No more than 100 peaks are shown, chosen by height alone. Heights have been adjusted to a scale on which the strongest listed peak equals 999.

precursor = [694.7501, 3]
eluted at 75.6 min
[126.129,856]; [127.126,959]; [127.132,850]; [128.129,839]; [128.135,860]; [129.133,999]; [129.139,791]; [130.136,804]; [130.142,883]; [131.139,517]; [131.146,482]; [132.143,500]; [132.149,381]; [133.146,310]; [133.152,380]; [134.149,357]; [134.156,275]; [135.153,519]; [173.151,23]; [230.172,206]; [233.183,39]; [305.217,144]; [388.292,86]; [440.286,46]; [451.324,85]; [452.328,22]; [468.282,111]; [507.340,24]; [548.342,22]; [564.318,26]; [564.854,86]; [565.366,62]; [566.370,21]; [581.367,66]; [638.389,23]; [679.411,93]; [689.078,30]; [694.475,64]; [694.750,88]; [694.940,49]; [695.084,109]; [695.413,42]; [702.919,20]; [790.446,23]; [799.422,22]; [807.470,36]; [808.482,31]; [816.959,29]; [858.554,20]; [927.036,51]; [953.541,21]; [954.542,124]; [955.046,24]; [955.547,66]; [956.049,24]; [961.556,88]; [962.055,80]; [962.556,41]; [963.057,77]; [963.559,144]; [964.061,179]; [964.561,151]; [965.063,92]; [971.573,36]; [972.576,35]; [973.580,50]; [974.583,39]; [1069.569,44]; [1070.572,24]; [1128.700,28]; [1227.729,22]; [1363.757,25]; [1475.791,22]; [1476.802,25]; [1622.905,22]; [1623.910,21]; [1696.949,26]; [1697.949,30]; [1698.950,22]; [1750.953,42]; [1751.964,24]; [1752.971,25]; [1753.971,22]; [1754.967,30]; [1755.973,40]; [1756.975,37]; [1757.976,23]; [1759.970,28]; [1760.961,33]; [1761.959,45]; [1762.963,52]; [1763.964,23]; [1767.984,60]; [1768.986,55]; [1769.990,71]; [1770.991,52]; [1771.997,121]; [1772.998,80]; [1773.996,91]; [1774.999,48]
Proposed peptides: {"[TMTpro]-YLK[TMTpro]DFQNNK[TMTpro]": 0.99}
Theoretical neutral mass: 2081.2091 Da
Error: +9.3 ppm
Bond coverage: 8 of 8
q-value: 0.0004
Protein: Kinesin-like protein KIF1B (Kif1b, Q60575)
Position in protein: 408-416
Species: Mus musculus
Neutral mass: 2081.228 Da
Labelled peaks: 451.324 is y1, 565.366 is y2, 679.411 is y3, 807.470 is y4, 954.542 is y5, 1069.569 is y6, 468.282 is b1, 581.367 is b2, 507.340 is b3²⁺, 1128.700 is b4, 564.854 is b4²⁺, 638.389 is b5²⁺, 548.342 is y2-NH3, 790.446 is y4-NH3, 440.286 is a1, 689.078 is prec-NH3³⁺, 694.750 is prec³⁺, 695.413 is K[TMTpro]DF internal, 305.217 is cleaved tag, 126.129 is tag reporter, 127.126 is tag reporter, 127.132 is tag reporter, 128.129 is tag reporter, 128.135 is tag reporter, 129.133 is tag reporter, 129.139 is tag reporter, 130.136 is tag reporter, 130.142 is tag reporter, 131.139 is tag reporter, 131.146 is tag reporter, 132.143 is tag reporter, 132.149 is tag reporter, 133.146 is tag reporter, 133.152 is tag reporter, 134.149 is tag reporter, 134.156 is tag reporter, 135.153 is tag reporter, 452.328 is y1 M+1, 566.370 is y2 M+1, 695.084 is prec³⁺ M+1, 955.547 is y5 M+1, 1070.572 is y6 M+1

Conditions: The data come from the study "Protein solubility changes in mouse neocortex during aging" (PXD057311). Sample origin: Mus musculus. Sample conditions: run type: fraction series; material: neocortex; fraction: basic pH fraction 30. The peptides result from digestion with trypsin. Acquired on Orbitrap Exploris 480 with HCD.